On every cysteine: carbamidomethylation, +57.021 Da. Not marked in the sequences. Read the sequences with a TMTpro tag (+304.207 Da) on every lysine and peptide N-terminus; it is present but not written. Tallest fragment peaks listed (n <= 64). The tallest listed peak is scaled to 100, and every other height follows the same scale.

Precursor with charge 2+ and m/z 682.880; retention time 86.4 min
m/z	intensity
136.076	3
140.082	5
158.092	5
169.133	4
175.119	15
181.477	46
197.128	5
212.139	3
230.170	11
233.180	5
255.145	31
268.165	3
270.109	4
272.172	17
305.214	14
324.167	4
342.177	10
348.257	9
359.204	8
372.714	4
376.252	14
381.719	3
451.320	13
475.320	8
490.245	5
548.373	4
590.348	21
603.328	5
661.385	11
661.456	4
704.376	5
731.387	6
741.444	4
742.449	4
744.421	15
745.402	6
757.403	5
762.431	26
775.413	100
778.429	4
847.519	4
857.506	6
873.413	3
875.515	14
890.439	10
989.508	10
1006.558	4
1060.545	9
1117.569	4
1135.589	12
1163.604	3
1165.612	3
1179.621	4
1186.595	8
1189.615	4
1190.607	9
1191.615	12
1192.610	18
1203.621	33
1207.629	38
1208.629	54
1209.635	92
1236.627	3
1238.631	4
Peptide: AVDATLMSPR
Reliability: secure, 99%
Molecular formula: C52[13C]7H102N14[15N]2O18S; Monoisotopic mass: 1363.7454 Da; Explained intensity: 45%; Cleavages seen: 9 of 9; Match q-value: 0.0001; Protein match: Teneurin-2 (Tenm2, Q9WTS5); Location: 1340-1349; Species: Mus musculus; Neutral mass: 1363.745 Da
Ion assignments: 175.119 = y1, 272.172 = y2, 359.204 = y3, 490.245 = y4, 603.328 = y5, 704.376 = y6, 775.413 = y7, 890.439 = y8, 989.508 = y9, 376.252 = b1, 475.320 = b2, 590.348 = b3, 661.385 = b4, 762.431 = b5, 875.515 = b6, 1006.558 = b7, 158.092 = y1-NH3, 255.145 = y2-NH3, 342.177 = y3-NH3, 757.403 = y7-H2O, 873.413 = y8-NH3, 744.421 = b5-H2O, 857.506 = b6-H2O, 348.257 = a1, 847.519 = a6, 305.214 = tag ion

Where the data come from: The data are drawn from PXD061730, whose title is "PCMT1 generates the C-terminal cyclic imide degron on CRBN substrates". Species in the dataset: Homo sapiens and Mus musculus. Sample details: run type: fraction series; material: hippocampus; tmt channels: wild type and Crbn knockout mice (4 each); fraction: 7. Digestion: trypsin. The fragmentation method was HCD, and the measurements were made on Orbitrap Eclipse.